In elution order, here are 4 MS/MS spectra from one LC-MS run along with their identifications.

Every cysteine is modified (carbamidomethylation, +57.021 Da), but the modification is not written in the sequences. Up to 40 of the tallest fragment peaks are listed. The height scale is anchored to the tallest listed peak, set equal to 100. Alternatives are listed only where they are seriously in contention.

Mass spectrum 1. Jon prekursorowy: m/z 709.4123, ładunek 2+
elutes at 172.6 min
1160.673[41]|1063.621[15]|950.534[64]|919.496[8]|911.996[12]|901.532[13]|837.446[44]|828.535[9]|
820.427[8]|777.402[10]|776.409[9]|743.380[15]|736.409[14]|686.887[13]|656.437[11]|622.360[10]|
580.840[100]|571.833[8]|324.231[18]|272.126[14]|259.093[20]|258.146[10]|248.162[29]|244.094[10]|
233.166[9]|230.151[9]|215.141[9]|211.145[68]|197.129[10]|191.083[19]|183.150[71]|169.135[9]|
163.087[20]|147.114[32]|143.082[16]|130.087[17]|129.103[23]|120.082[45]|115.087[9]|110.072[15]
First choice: SGIPLLTNFQVTK, probability 0.99
Protein's organism: Homo sapiens | Neutral mass: 1416.810 Da
Fragment matches: 147.11 y1 | 248.16 y2 | 622.36 y5 | 736.41 y6 | 837.45 y7 | 950.53 y8 | 1063.62 y9 | 1160.67 y10 | 580.84 y10++ | 258.15 b3 | 129.10 y1-H2O | 130.09 y1-NH3 | 820.43 y7-NH3 | 571.83 y10-H2O++ | 230.15 a3 | 183.15 int IP-CO | 197.13 int LT-H2O | 211.15 int IP | 215.14 int LT | 324.23 int IPL | 120.08 immonium F

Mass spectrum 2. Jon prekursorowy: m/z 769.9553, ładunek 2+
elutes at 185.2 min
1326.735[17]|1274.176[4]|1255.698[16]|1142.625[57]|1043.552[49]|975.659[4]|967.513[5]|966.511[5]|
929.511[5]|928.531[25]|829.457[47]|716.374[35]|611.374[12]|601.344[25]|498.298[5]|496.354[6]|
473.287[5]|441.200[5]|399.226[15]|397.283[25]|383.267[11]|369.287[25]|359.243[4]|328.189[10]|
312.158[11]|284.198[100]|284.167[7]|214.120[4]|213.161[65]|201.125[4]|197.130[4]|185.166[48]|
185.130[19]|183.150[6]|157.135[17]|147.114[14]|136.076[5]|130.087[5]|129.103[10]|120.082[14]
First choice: LVAIVDVIDQNRAL, probability 0.99
Protein's organism: Homo sapiens | Neutral mass: 1537.896 Da
Fragment matches: 359.24 y3 | 473.29 y4 | 601.34 y5 | 716.37 y6 | 829.46 y7 | 928.53 y8 | 1043.55 y9 | 1142.63 y10 | 1255.70 y11 | 1326.74 y12 | 213.16 b2 | 284.20 b3 | 397.28 b4 | 496.35 b5 | 611.37 b6 | 185.13 y2-H2O | 185.17 a2 | 369.29 a4 | 328.19 int IVD | 383.27 int VAIV | 399.23 int AIVD

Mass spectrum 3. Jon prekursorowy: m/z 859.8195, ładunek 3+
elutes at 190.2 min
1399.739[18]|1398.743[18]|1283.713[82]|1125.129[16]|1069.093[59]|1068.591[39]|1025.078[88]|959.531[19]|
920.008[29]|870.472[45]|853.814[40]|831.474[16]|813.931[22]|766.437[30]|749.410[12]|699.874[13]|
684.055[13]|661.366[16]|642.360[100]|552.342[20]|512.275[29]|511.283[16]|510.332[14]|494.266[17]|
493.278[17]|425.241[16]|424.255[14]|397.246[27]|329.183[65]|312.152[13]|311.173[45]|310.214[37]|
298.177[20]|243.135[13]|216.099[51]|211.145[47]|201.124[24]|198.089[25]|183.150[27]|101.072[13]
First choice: QSLLSPLVLEVDPNIQAVRTQEK, probability 0.99
Protein's organism: Homo sapiens | Neutral mass: 2576.437 Da
Fragment matches: 661.37 y5 | 831.47 y7 | 959.53 y8 | 1283.71 y11 | 642.36 y11++ | 1398.74 y12 | 699.87 y12++ | 749.41 y13++ | 813.93 y14++ | 870.47 y15++ | 920.01 y16++ | 1025.08 y18++ | 1068.59 y19++ | 1125.13 y20++ | 216.10 b2 | 329.18 b3 | 198.09 b2-H2O | 311.17 b3-H2O | 424.26 b4-H2O | 425.24 b4-NH3 | 512.28 b5-NH3 | 101.07 a1 | 853.81 precursor-H2O+++ | 183.15 int PL-CO | 201.12 int SL | 211.15 int PL | 243.14 int LE | 298.18 int LSP | 310.21 int PLV | 397.25 int SPLV | 552.34 int PLVLE | 1069.09 y19++ M+1 | 1399.74 y12 M+1

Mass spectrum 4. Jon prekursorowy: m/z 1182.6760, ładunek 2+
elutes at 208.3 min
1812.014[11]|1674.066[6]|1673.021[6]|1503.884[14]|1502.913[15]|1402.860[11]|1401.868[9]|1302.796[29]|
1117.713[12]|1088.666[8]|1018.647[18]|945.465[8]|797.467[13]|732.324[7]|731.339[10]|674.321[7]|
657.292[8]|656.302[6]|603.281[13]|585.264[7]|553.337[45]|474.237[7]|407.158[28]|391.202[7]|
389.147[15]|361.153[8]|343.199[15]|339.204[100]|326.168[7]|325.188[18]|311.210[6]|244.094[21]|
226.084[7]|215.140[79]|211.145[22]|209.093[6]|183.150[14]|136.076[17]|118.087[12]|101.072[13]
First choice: ENYLTAGLTVGQVRPLVPLQPV, probability 0.99
Protein's organism: Homo sapiens | Neutral mass: 2363.337 Da
Fragment matches: 118.09 y1 | 215.14 y2 | 343.20 y3 | 553.34 y5 | 1018.65 y9 | 1117.71 y10 | 1302.80 y12 | 1401.87 y13 | 1502.91 y14 | 1673.02 y16 | 244.09 b2 | 407.16 b3 | 1812.01 b17 | 325.19 y3-H2O | 226.08 b2-H2O | 389.15 b3-H2O | 603.28 b5-H2O | 674.32 b6-H2O | 731.34 b7-H2O | 732.32 b7-NH3 | 945.47 b9-H2O | 183.15 int PL-CO | 211.15 int PL | 339.20 int PLQ | 391.20 int NYL | 101.07 immonium Q | 136.08 immonium Y | 1402.86 y13 M+1

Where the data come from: This one is from Homo sapiens. Proteomic profiling of purified human hepatocytes and the HepG2 hepatoma cell line. Runs appear to include lysate (L) and trypsin-digest (T) preparations across several sample batches. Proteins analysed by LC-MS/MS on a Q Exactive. Recorded for this sample: method: Q Exactive, LC-MS/MS. The experiment used HCD for fragmentation.